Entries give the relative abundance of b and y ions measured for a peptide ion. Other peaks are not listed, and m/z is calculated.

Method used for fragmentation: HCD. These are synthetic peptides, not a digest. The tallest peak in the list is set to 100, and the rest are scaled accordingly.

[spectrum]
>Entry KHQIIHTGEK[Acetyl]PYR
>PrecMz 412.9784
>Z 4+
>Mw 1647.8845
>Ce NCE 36
| m/z (Th) | rel. int. | Ion |
| ----- | ----- | ----- |
| 175.119 | 42 | y1 |
| 218.121 | 13 | y3++ |
| 266.161 | 7 | b2 |
| 338.182 | 34 | y2 |
| 394.220 | 5 | b3 |
| 429.751 | 1 | b7++ |
| 435.235 | 100 | y3 |
| 507.304 | 4 | b4 |
| 522.783 | 5 | b9++ |
| 605.341 | 3 | y4 |
| 620.388 | 3 | b5 |
| 757.447 | 3 | b6 |

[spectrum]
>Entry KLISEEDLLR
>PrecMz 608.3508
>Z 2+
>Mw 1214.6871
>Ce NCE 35
| m/z (Th) | rel. int. | Ion |
| ----- | ----- | ----- |
| 175.119 | 28 | y1 |
| 242.186 | 16 | b2 |
| 288.203 | 9 | y2 |
| 355.270 | 16 | b3 |
| 401.287 | 25 | y3 |
| 442.302 | 2 | b4 |
| 516.314 | 9 | y4 |
| 571.345 | 2 | b5 |
| 645.357 | 15 | y5 |
| 700.388 | 1 | b6 |
| 774.399 | 18 | y6 |
| 815.415 | 3 | b7 |
| 861.431 | 91 | y7 |
| 928.499 | 2 | b8 |
| 974.515 | 100 | y8 |
| 1087.599 | 45 | y9 |

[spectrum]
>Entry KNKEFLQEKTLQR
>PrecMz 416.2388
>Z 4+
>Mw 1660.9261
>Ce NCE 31
| m/z (Th) | rel. int. | Ion |
| ----- | ----- | ----- |
| 175.119 | 27 | y1 |
| 186.124 | 4 | b3++ |
| 208.634 | 5 | y3++ |
| 243.145 | 16 | b2 |
| 250.645 | 3 | b4++ |
| 259.158 | 7 | y4++ |
| 303.178 | 64 | y2 |
| 323.206 | 13 | y5++ |
| 324.179 | 4 | b5++ |
| 339.201 | 8 | y8+++ |
| 371.240 | 4 | b3 |
| 380.721 | 7 | b6++ |
| 387.727 | 8 | y6++ |
| 388.224 | 4 | y9+++ |
| 416.262 | 97 | y3 |
| 444.751 | 4 | b7++ |
| 451.756 | 24 | y7++ |
| 473.937 | 5 | y11+++ |
| 500.283 | 16 | b4 |
| 508.298 | 48 | y8++ |
| 511.951 | 24 | y12+++ |
| 517.309 | 100 | y4 |
| 573.319 | 8 | b9++ |
| 581.833 | 20 | y9++ |
| 645.404 | 20 | y5 |
| 646.354 | 16 | y10++ |
| 647.351 | 11 | b5 |
| 710.401 | 3 | y11++ |
| 760.435 | 4 | b6 |
| 774.447 | 21 | y6 |
| 902.505 | 8 | y7 |
| 1017.536 | 3 | b8 |

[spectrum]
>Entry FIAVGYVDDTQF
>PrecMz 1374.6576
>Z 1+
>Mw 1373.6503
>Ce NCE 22
| m/z (Th) | rel. int. | Ion |
| ----- | ----- | ----- |
| 332.197 | 12 | b3 |
| 431.265 | 12 | b4 |
| 488.287 | 8 | b5 |
| 625.246 | 11 | y5 |
| 651.350 | 56 | b6 |
| 724.315 | 35 | y6 |
| 750.419 | 92 | b7 |
| 865.445 | 33 | b8 |
| 887.378 | 22 | y7 |
| 944.400 | 85 | y8 |
| 980.472 | 60 | b9 |
| 1043.468 | 65 | y9 |
| 1081.520 | 84 | b10 |
| 1114.505 | 77 | y10 |
| 1209.579 | 100 | b11 |

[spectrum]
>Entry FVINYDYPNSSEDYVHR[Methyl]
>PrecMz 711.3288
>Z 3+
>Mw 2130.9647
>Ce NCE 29
| m/z (Th) | rel. int. | Ion |
| ----- | ----- | ----- |
| 189.135 | 9 | y1 |
| 247.144 | 60 | b2 |
| 326.194 | 10 | y2 |
| 360.228 | 6 | b3 |
| 425.262 | 7 | y3 |
| 460.217 | 1 | y7++ |
| 474.271 | 4 | b4 |
| 503.733 | 3 | y8++ |
| 560.755 | 4 | y9++ |
| 588.325 | 13 | y4 |
| 609.281 | 100 | y10++ |
| 637.334 | 2 | b5 |
| 690.813 | 51 | y11++ |
| 703.352 | 13 | y5 |
| 748.326 | 16 | y12++ |
| 752.361 | 3 | b6 |
| 829.858 | 26 | y13++ |
| 832.395 | 15 | y6 |
| 886.879 | 30 | y14++ |
| 915.425 | 4 | b7 |
| 919.427 | 19 | y7 |
| 943.421 | 26 | y15++ |
| 1006.459 | 18 | y8 |
| 1120.502 | 16 | y9 |
| 1217.555 | 89 | y10 |
| 1380.618 | 10 | y11 |
| 1495.645 | 8 | y12 |

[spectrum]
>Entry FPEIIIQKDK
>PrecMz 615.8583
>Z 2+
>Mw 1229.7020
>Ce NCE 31
| m/z (Th) | rel. int. | Ion |
| ----- | ----- | ----- |
| 147.113 | 5 | y1 |
| 245.128 | 15 | b2 |
| 262.140 | 9 | y2 |
| 374.171 | 19 | b3 |
| 390.235 | 8 | y3 |
| 487.255 | 10 | b4 |
| 493.798 | 5 | y8++ |
| 518.293 | 9 | y4 |
| 542.324 | 100 | y9++ |
| 600.339 | 5 | b5 |
| 631.377 | 17 | y5 |
| 713.423 | 2 | b6 |
| 744.461 | 28 | y6 |
| 857.545 | 23 | y7 |
| 969.577 | 2 | b8 |
| 986.588 | 25 | y8 |
| 1083.641 | 7 | y9 |

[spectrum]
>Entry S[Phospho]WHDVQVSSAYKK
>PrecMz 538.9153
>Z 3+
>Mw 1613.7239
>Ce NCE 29
| m/z (Th) | rel. int. | Ion |
| ----- | ----- | ----- |
| 147.113 | 12 | y1 |
| 275.208 | 12 | y2 |
| 298.674 | 10 | y5++ |
| 342.190 | 27 | y6++ |
| 353.123 | 2 | b5++ |
| 391.724 | 8 | y7++ |
| 417.153 | 5 | b6++ |
| 438.271 | 13 | y3 |
| 491.144 | 3 | b3 |
| 509.308 | 17 | y4 |
| 562.801 | 3 | y10++ |
| 596.340 | 50 | y5 |
| 606.171 | 4 | b4 |
| 631.330 | 14 | y11++ |
| 683.372 | 100 | y6 |
| 705.239 | 19 | b5 |
| 724.370 | 11 | y12++ |
| 782.441 | 36 | y7 |
| 833.298 | 33 | b6 |
| 932.366 | 6 | b7 |